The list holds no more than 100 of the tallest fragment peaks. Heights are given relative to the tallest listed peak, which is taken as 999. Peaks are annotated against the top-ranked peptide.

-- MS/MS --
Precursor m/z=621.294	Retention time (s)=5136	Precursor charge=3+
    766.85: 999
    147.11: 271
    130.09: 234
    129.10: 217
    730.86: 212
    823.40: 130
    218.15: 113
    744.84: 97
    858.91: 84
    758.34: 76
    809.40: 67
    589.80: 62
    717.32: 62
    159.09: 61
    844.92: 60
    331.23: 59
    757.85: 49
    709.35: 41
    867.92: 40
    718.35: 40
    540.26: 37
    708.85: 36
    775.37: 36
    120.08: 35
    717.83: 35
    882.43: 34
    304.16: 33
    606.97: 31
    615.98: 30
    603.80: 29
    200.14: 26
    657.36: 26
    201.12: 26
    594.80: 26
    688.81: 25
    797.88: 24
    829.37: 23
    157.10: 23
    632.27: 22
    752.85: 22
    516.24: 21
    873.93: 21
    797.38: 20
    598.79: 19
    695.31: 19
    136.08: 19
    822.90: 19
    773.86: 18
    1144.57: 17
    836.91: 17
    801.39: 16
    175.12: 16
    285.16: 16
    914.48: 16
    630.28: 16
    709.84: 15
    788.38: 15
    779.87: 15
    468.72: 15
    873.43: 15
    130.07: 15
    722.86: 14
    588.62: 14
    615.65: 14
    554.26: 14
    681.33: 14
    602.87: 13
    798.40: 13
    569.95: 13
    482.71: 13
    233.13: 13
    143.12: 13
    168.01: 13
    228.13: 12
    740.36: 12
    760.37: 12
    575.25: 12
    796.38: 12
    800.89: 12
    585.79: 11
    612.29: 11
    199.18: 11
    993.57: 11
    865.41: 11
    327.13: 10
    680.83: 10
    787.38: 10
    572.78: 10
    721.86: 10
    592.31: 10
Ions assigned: 175.12 y1 | 304.16 y2 | 516.24 y4 | 630.28 y5 | 758.34 y6 | 829.37 y7 | 757.85 y13²⁺ | 801.39 y14²⁺ | 233.13 a2 | 159.09 imm(W)
What it could be:
1) M(ox)ISLIESGWAQNPDER (more likely than not, 70%)

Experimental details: Biological source: Homo sapiens. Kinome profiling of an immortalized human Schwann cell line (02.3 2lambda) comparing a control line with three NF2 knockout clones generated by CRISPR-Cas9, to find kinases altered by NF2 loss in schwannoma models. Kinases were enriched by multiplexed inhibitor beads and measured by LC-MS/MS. Recorded for this sample: strain: hTERT ipn02.3 2lambda Schwann cell line; material: cultured Schwann cells; genotype: NF2 knockout; clone: NF2 knockout clone 3; medium: DMEM with 10% fetal bovine serum; extract: multiplexed kinase inhibitor bead (MIB) enrichment. enzyme=trypsin. Spectra from Q Exactive HF, fragmentation method HCD.